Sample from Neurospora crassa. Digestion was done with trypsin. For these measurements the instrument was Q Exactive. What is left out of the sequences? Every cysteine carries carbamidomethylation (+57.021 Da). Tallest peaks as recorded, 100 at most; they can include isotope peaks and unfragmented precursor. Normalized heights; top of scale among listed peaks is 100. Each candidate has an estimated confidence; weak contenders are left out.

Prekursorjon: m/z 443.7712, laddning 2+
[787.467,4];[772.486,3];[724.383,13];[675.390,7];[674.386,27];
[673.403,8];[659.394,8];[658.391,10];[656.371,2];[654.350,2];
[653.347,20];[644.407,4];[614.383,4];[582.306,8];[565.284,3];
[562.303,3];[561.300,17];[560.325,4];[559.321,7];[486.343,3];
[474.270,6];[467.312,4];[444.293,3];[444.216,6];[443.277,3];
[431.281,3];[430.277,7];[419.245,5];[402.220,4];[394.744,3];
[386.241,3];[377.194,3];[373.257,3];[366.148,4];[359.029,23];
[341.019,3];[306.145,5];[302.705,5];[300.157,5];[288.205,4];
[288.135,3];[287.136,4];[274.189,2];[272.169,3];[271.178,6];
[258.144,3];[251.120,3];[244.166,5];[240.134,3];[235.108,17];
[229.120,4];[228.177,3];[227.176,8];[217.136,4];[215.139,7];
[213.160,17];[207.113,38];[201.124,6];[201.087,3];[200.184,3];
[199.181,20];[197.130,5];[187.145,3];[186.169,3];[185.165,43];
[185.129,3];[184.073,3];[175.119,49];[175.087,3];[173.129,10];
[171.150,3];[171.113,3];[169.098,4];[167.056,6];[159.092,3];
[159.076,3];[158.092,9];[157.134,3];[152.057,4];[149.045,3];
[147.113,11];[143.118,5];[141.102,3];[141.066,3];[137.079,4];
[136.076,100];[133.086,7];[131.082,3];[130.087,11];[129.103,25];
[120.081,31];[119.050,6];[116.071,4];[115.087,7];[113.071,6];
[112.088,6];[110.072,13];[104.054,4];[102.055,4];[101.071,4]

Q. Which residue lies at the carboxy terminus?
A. Arginine, i.e. R.

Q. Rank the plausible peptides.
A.
  VLLSGIER - 0.99

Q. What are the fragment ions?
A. y1 at 175.119 | a2 at 185.165 | y6 at 674.386 | y5 at 561.300 | b2 at 213.160 | y1-NH3 at 158.092 | y6 M+1 at 675.390 | immonium R-NH3 at 112.088 | y4 at 474.270 | int. GIE at 300.157 | immonium E at 102.055 | y2-NH3 at 287.136 | y7 at 787.467 | int. LSG at 258.144 | int. LSG-H2O at 240.134 | a2 M+1 at 186.169 | y5 M+1 at 562.303 | y6-H2O at 656.371

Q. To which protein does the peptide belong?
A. Transmembrane protein (NCU03263, Q7SEG5), residues 758 to 765.

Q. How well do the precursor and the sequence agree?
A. Error -0.6 ppm vs. calculated m/z 443.7715.

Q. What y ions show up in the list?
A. y1, y4, y5, y6 and y7.